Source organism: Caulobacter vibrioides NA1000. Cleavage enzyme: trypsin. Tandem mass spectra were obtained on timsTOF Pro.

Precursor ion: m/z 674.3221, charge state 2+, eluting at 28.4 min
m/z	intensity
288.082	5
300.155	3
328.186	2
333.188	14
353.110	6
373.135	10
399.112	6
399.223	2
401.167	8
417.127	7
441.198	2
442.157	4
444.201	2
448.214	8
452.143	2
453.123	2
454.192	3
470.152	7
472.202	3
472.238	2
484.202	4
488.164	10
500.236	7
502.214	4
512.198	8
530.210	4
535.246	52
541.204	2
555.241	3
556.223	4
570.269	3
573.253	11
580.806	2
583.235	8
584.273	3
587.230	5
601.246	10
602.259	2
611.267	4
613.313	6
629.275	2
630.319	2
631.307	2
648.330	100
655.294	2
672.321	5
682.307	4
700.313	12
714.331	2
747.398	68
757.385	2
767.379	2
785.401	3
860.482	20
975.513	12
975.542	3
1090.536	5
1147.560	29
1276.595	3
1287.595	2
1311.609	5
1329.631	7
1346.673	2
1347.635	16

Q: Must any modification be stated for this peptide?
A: No reportable modification.

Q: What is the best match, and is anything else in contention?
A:
1. AEGDDLVLSDGTR (high, 99%)

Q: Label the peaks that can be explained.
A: {"288.08": "int. GDD", "328.19": "int. DLV", "333.19": "y3", "373.14": "b4", "401.17": "int. GDDL", "417.13": "int. EGDD", "448.21": "y4", "470.15": "b5-H2O", "488.16": "b5", "535.25": "y5", "573.25": "a6", "583.24": "b6-H2O", "601.25": "b6", "630.32": "y6-H2O", "631.31": "y6-NH3", "648.33": "y6", "672.32": "a7", "682.31": "b7-H2O", "700.31": "b7", "747.40": "y7", "860.48": "y8", "975.51": "y9", "1090.54": "y10", "1147.56": "y11", "1276.60": "y12", "1347.64": "precursor"}

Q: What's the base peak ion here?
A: The ion y6 gives the peak at m/z 648.330; it corresponds to the last 6 residues (LSDGTR), charge 1+.

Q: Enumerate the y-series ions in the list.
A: y3, y4, y5, y6, y7, y8, y9, y10, y11 and y12.

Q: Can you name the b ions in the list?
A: b4, b5, b6 and b7.